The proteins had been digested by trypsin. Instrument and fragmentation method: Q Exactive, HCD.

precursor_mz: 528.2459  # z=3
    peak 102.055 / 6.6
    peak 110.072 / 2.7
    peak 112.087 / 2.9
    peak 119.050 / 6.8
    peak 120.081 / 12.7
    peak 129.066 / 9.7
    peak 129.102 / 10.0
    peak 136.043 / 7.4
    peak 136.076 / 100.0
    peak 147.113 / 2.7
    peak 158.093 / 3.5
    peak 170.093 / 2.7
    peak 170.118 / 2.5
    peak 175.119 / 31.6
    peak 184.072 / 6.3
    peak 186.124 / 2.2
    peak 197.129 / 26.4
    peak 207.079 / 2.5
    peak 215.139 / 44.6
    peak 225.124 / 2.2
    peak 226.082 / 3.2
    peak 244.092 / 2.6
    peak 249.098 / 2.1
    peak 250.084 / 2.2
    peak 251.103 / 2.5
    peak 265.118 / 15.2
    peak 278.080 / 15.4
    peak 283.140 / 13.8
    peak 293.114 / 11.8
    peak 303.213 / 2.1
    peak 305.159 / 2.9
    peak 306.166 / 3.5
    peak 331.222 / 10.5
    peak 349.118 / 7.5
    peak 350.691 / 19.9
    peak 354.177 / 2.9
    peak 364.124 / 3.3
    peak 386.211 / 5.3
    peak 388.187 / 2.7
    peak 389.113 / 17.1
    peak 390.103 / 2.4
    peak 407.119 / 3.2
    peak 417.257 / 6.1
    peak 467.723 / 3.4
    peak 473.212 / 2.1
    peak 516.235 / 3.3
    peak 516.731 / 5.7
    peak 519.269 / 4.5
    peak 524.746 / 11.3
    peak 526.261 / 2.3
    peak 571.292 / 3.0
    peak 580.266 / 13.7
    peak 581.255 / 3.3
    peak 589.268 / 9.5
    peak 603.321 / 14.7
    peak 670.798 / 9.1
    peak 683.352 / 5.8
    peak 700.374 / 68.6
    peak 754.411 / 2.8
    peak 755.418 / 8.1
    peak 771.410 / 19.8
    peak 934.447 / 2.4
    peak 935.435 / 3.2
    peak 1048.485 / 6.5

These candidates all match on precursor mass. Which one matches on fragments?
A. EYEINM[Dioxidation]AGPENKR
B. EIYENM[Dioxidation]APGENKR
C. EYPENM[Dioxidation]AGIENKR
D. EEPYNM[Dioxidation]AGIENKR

Chosen: B (EIYENM[Dioxidation]APGENKR). Matching b and y ions: 12 for A, 14 for B, 4 for C and 3 for D.

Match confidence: 0.90
Peak labels:
* 175.119 = y1
* 303.213 = y2
* 417.257 = y3
* 603.321 = y5
* 700.374 = y6
* 350.691 = y6(2+)
* 771.410 = y7
* 386.211 = y7(2+)
* 934.447 = y8
* 467.723 = y8(2+)
* 1048.485 = y9
* 524.746 = y9(2+)
* 589.268 = y10(2+)
* 670.798 = y11(2+)
* 158.093 = y1-NH3
* 683.352 = y6-NH3
* 516.235 = y9-NH3(2+)
* 580.266 = y10-H2O(2+)
* 225.124 = b2-H2O
* 388.187 = b3-H2O
* 102.055 = a1
* 215.139 = a2
* 226.082 = internal EN-H2O
* 244.092 = internal EN
* 250.084 = internal NM[Dioxidation]-CO
* 265.118 = internal YE-CO
* 278.080 = internal NM[Dioxidation]
* 293.114 = internal YE
* 349.118 = internal NM[Dioxidation]A
* 526.261 = internal PGENK
* 112.087 = immonium R-NH3
* 136.076 = immonium Y